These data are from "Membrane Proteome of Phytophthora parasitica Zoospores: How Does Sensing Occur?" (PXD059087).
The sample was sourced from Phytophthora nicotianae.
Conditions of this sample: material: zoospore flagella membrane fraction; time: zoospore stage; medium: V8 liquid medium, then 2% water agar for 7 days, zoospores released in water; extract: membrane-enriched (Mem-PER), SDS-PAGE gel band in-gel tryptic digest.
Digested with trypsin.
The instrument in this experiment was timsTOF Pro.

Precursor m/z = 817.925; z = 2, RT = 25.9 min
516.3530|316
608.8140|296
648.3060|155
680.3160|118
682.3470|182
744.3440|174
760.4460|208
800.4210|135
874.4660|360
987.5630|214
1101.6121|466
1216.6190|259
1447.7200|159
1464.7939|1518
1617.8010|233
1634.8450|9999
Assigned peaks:
516.35	y5+
874.47	y8+
1216.62	y11+
608.81	y11++
682.35	y12++
648.31	b6+
1447.72	y13-NH3+
1634.85	precursor+
Peptide candidates:
  GITFDNLDQDAGLKK	good
Monoisotopic mass: 1633.8312 Da
Neutral mass: 1633.835 Da
Residues whose order the peaks leave open: G1-T3, D5-N6, D8-D10, A11-K15